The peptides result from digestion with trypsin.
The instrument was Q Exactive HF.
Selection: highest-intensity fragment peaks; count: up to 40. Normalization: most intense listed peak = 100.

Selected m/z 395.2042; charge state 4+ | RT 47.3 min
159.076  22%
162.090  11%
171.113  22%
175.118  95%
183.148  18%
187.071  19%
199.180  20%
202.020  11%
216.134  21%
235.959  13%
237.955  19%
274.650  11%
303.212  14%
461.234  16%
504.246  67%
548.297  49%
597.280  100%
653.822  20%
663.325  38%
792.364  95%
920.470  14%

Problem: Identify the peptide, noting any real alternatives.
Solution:
- TGLIGESKEDNMKR, probability 99%

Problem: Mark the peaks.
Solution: 175.118 y(1), 303.212 y(2), 548.297 y(4), 274.650 y(4)^2+, 663.325 y(5), 792.364 y(6), 920.470 y(7), 504.246 y(8)^2+, 597.280 y(10)^2+, 653.822 y(11)^2+, 159.076 b(2), 171.113 GL internal, 187.071 GE internal, 216.134 SK internal